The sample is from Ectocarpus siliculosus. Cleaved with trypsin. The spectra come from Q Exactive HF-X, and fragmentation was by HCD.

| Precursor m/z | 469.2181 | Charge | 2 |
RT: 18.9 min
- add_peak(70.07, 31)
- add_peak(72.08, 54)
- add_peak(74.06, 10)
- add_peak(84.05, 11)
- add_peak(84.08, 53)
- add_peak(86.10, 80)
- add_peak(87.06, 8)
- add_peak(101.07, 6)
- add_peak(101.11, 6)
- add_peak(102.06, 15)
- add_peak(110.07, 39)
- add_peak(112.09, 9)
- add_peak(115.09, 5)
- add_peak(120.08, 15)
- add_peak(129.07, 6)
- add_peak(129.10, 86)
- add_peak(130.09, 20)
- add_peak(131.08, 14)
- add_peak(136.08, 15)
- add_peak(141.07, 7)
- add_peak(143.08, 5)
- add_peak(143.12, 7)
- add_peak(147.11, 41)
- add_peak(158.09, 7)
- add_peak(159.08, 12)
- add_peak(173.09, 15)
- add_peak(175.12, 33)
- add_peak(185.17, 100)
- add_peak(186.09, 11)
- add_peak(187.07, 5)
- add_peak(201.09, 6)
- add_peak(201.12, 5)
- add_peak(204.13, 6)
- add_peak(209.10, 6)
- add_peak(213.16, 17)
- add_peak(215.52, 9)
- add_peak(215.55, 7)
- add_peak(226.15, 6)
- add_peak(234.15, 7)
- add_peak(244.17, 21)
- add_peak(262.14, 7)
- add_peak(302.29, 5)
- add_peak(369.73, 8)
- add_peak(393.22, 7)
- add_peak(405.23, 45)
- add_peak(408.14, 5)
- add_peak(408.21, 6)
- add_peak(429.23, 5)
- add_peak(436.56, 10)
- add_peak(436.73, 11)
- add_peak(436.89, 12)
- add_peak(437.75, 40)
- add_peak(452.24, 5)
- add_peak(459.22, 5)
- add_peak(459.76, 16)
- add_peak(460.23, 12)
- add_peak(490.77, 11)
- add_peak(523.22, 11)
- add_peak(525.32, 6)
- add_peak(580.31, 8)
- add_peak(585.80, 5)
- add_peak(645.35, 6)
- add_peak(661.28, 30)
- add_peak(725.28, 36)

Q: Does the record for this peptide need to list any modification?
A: Reportable modification: yes; oxidation on M6.

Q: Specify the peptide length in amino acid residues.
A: Residues: 8.

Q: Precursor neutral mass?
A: With 1.00728 as the proton mass, (m/z − 1.00728) × 2 = 936.422 Da.

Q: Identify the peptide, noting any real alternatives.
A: VISDNM(+15.99)DK
Match probability: 98%

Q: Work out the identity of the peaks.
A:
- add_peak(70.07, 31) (?)
- add_peak(72.08, 54) (imm. V)
- add_peak(74.06, 10) (?)
- add_peak(84.05, 11) (?)
- add_peak(84.08, 53) (imm. K-NH3)
- add_peak(86.10, 80) (imm. L/I)
- add_peak(87.06, 8) (imm. N)
- add_peak(101.07, 6) (?)
- add_peak(101.11, 6) (imm. K)
- add_peak(102.06, 15) (?)
- add_peak(110.07, 39) (?)
- add_peak(112.09, 9) (?)
- add_peak(115.09, 5) (?)
- add_peak(120.08, 15) (?)
- add_peak(129.07, 6) (?)
- add_peak(129.10, 86) (y1-H2O)
- add_peak(130.09, 20) (y1-NH3)
- add_peak(131.08, 14) (?)
- add_peak(136.08, 15) (?)
- add_peak(141.07, 7) (?)
- add_peak(143.08, 5) (?)
- add_peak(143.12, 7) (?)
- add_peak(147.11, 41) (y1)
- add_peak(158.09, 7) (?)
- add_peak(159.08, 12) (?)
- add_peak(173.09, 15) (?)
- add_peak(175.12, 33) (?)
- add_peak(185.17, 100) (a2)
- add_peak(186.09, 11) (?)
- add_peak(187.07, 5) (?)
- add_peak(201.09, 6) (?)
- add_peak(201.12, 5) (?)
- add_peak(204.13, 6) (?)
- add_peak(209.10, 6) (?)
- add_peak(213.16, 17) (b2)
- add_peak(215.52, 9) (?)
- add_peak(215.55, 7) (?)
- add_peak(226.15, 6) (?)
- add_peak(234.15, 7) (?)
- add_peak(244.17, 21) (?)
- add_peak(262.14, 7) (?)
- add_peak(302.29, 5) (?)
- add_peak(369.73, 8) (?)
- add_peak(393.22, 7) (?)
- add_peak(405.23, 45) (?)
- add_peak(408.14, 5) (?)
- add_peak(408.21, 6) (?)
- add_peak(429.23, 5) (?)
- add_peak(436.56, 10) (?)
- add_peak(436.73, 11) (?)
- add_peak(436.89, 12) (?)
- add_peak(437.75, 40) (?)
- add_peak(452.24, 5) (?)
- add_peak(459.22, 5) (y4-CH4SO)
- add_peak(459.76, 16) (?)
- add_peak(460.23, 12) (?)
- add_peak(490.77, 11) (?)
- add_peak(523.22, 11) (y4)
- add_peak(525.32, 6) (?)
- add_peak(580.31, 8) (?)
- add_peak(585.80, 5) (?)
- add_peak(645.35, 6) (?)
- add_peak(661.28, 30) (y6-CH4SO)
- add_peak(725.28, 36) (y6)

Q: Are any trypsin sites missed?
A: Missed cleavages: none.

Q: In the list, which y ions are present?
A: y1, y4 and y6.

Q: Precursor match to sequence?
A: With a calculated m/z of 469.2184, the error comes to -0.6 ppm.

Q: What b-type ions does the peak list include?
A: b2.